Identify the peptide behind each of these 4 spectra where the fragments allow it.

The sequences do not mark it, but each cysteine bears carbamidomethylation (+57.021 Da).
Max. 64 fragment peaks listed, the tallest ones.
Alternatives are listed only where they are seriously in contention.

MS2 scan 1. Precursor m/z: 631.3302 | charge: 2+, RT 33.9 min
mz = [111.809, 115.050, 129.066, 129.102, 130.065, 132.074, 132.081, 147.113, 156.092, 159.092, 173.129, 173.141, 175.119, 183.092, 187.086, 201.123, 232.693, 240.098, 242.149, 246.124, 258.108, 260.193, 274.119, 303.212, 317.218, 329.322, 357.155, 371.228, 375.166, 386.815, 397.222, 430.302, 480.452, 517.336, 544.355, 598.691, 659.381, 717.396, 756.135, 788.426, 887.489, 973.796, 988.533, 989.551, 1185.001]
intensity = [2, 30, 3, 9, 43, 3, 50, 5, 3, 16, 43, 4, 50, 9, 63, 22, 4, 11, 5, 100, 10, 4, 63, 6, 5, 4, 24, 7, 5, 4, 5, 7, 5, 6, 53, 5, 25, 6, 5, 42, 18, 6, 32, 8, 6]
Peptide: SWTVEDLQKR
Conf.: near certain
Calculated monoisotopic mass: 1260.6463 Da | Bonds covered: 7 of 9 | Protein match: Serine/threonine-protein kinase 4 (STK4, Q13043)
Marked peaks:
159.09	immonium W
173.13	internal TV-CO
175.12	y1
201.12	internal TV
242.15	internal LQ
246.12	a2
274.12	b2
303.21	y2
357.16	b3-H2O
375.17	b3
544.36	y4
659.38	y5
788.43	y6
887.49	y7
988.53	y8

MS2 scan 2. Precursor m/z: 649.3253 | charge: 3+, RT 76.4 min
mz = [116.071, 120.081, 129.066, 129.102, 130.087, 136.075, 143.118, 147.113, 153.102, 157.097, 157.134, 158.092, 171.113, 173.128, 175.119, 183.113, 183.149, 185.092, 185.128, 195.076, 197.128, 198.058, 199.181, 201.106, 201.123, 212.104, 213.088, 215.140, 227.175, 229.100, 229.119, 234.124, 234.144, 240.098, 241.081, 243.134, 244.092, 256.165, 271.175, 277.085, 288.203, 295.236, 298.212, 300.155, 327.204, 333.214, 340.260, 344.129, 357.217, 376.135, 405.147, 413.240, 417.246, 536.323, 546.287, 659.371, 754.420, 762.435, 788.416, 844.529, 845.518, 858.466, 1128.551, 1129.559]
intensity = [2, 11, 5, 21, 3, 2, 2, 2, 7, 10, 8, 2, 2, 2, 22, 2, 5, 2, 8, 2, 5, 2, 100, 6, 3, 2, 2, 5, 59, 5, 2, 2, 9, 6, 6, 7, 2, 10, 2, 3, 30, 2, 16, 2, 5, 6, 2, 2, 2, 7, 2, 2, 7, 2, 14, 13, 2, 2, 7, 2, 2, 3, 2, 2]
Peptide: LLALDPMM[Oxidation]EQEIEEIR
Conf.: very likely
Runners-up: LLALDPM[Oxidation]MEQEIEEIR, long shot
The site of the modification is ambiguous.
Calculated monoisotopic mass: 1944.9537 Da | Bonds covered: 9 of 15 | Protein match: Serine/threonine-protein kinase 4 (STK4, Q13043)
Marked peaks (top candidate):
157.13	internal LA-CO
158.09	y1-NH3
175.12	y1
185.09	internal DP-CO
185.13	internal LA
199.18	a2
201.11	internal PM-CO
201.12	internal LD-CO
213.09	internal DP
215.14	internal EI-CO
227.18	b2
229.10	internal PM
229.12	internal LD
243.13	internal EI
271.18	y2-NH3
277.09	internal M[Oxidation]E
288.20	y2
298.21	b3
300.16	internal ALD
344.13	internal DPM
376.14	internal PMM[Oxidation]
405.15	internal M[Oxidation]EQ
413.24	internal LALD
417.25	y3
546.29	y4
659.37	y5
754.42	b7
788.42	y6
1128.55	y9-CH4SO
1129.56	y9-CH4SO isotope

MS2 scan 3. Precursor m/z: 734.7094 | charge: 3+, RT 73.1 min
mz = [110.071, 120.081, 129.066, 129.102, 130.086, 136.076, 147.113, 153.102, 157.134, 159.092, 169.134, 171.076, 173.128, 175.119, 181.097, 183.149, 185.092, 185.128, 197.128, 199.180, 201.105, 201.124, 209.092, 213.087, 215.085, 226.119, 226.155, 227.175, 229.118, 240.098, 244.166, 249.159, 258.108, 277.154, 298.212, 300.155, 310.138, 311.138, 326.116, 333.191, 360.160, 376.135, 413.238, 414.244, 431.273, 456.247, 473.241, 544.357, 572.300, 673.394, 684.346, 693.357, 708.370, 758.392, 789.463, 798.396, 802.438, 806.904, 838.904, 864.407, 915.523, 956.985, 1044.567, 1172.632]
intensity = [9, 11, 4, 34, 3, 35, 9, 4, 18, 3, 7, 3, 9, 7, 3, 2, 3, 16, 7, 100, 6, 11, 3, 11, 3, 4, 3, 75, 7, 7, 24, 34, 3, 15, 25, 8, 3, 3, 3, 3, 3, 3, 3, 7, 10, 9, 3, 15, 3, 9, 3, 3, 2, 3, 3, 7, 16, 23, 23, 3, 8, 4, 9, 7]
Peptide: LLALDPMM[Oxidation]EQEIEEIRQK
Conf.: toss-up
Runners-up: LLALDPM[Oxidation]MEQEIEEIRQK, toss-up
The site of the modification is ambiguous.
Protein match: Serine/threonine-protein kinase 4 (STK4, Q13043)
Marked peaks (top candidate):
129.10	y1-H2O
130.09	y1-NH3
147.11	y1
157.13	internal LA-CO
185.09	internal DP-CO
185.13	internal LA
199.18	a2
201.12	internal LD-CO
213.09	internal DP
227.18	b2
229.12	internal LD
240.10	internal EQ-H2O
258.11	internal EQ
298.21	b3
300.16	internal ALD
376.14	internal PMM[Oxidation]
413.24	internal LALD
414.24	y3-NH3
431.27	y3
544.36	y4
673.39	y5
802.44	y6
806.90	y13-CH4SO 2+
838.90	y13 2+
915.52	y7
1044.57	y8
1172.63	y9

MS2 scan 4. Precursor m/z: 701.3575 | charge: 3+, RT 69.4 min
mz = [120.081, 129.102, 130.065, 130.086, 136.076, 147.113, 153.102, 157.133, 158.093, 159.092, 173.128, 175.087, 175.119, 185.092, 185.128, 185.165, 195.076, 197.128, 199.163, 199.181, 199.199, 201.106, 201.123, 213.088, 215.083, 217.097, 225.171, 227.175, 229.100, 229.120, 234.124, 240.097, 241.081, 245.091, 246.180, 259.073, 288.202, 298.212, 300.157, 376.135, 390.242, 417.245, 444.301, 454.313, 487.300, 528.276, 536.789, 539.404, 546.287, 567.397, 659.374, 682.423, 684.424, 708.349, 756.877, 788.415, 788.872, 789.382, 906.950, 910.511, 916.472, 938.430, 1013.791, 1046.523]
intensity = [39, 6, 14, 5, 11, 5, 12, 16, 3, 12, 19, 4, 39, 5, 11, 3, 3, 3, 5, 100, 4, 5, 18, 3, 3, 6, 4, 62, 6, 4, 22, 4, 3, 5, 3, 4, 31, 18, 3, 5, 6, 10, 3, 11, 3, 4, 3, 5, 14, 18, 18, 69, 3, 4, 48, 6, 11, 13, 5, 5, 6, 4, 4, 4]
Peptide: RLLALDPMM[Oxidation]EQEIEEIR
Conf.: very likely
Calculated monoisotopic mass: 2101.0548 Da | Bonds covered: 12 of 16 | Protein match: Serine/threonine-protein kinase 4 (STK4, Q13043)
Marked peaks:
158.09	y1-NH3
175.12	y1
288.20	y2
298.21	internal LLA
300.16	internal ALD
376.14	internal PMM[Oxidation]
390.24	b7 2+
417.25	y3
454.31	b4
528.28	y4-H2O
539.40	a5
546.29	y4
567.40	b5
659.37	y5
682.42	b6
788.42	y6
910.51	b8
916.47	y7

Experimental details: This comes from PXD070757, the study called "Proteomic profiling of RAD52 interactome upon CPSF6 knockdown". Organism(s): Homo sapiens. Cleaved with trypsin. Spectra from Q Exactive, fragmentation method HCD.